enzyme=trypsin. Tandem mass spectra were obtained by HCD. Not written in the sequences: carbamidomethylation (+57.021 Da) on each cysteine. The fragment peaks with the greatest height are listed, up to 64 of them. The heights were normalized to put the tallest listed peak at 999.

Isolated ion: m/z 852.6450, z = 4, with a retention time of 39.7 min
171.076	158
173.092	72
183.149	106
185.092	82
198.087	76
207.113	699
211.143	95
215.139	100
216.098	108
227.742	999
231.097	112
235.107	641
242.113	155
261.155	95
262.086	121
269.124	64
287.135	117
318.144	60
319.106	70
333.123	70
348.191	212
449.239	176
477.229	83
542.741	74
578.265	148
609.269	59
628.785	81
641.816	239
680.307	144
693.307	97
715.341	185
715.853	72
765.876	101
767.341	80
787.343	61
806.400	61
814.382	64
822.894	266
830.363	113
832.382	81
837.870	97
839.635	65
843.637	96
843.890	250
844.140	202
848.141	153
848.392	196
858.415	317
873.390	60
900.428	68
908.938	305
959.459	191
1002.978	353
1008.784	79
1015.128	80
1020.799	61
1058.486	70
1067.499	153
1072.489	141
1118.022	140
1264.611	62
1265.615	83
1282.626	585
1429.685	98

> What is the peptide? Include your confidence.
AYITCASFTSATESTTANTFPLLEDHTSENK
P(correct): 0.99

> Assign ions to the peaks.
173.092: int AT
183.149: int PL-CO
198.087: int NT-H2O
207.113: a2
211.143: int PL
215.139: int IT
216.098: int NT
231.097: int TE
235.107: b2
261.155: y2
262.086: int TC
269.124: int TAN-H2O
287.135: int TAN
319.106: int CAS
333.123: int TCA
348.191: b3
449.239: b4
477.229: y4
609.269: b5
641.816: y11++
680.307: b6
715.341: y6
765.876: y13++
767.341: b7
814.382: y14-NH3++
822.894: y14++
830.363: y7
848.141: p-H2O++++
848.392: p-NH3++++
858.415: y15++
900.428: y16-NH3++
908.938: y16++
959.459: y17++
1002.978: y18++
1020.799: y28+++
1058.486: y29+++
1067.499: y19++
1072.489: y9
1118.022: y20++
1264.611: y11-H2O
1265.615: y11-H2O iso1
1282.626: y11
1429.685: y12

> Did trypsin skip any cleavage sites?
Zero.

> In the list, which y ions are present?
y2, y4, y6, y7, y9, y11, y12, y13, y14, y15, y16, y17, y18, y19, y20, y28 and y29.